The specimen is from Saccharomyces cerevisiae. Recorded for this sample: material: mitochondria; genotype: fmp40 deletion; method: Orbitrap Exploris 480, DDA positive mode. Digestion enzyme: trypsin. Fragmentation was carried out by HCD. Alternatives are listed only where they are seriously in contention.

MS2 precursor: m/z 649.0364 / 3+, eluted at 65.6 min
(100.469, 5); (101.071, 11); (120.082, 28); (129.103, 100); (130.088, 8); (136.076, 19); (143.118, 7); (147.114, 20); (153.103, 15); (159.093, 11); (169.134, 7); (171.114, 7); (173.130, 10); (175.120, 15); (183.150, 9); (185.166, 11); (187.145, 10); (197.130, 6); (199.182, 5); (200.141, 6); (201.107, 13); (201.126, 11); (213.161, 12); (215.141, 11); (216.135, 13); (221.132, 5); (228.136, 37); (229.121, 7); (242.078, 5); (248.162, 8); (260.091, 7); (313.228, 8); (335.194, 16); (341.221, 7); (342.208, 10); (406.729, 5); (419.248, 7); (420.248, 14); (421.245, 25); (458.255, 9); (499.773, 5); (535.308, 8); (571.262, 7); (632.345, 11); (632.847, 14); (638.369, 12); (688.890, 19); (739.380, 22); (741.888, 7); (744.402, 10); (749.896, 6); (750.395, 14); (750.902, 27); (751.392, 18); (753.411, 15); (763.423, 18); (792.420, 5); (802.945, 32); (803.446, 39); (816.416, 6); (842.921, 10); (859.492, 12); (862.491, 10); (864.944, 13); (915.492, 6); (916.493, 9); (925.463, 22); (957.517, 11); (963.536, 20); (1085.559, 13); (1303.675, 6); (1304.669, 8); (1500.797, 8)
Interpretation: GGLIVELGDKTVDLSISTK, probability 99%
Mods: none; Formula: C85H149N21O30; Precursor error: +4.9 ppm; Backbone bonds with an ion: 12 of 18; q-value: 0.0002; Protein match: ATP synthase subunit 5, mitochondrial (ATP5, P09457); Neutral mass: 1944.087 Da; Residues whose order the peaks leave open: G1-L3, G8-K10, D13-L14, S15-I16
Annotation:
147.11	y1
248.16	y2
335.19	y3
535.31	y5
763.42	y7
862.49	y8
963.54	y9
632.35	y12++
688.89	y13++
753.41	y14++
802.95	y15++
859.49	y16++
228.14	b3
341.22	b4
129.10	y1-H2O
130.09	y1-NH3
159.09	y3-H2O++
744.40	y14-H2O++
200.14	a3
632.85	y12++ isotope
803.45	y15++ isotope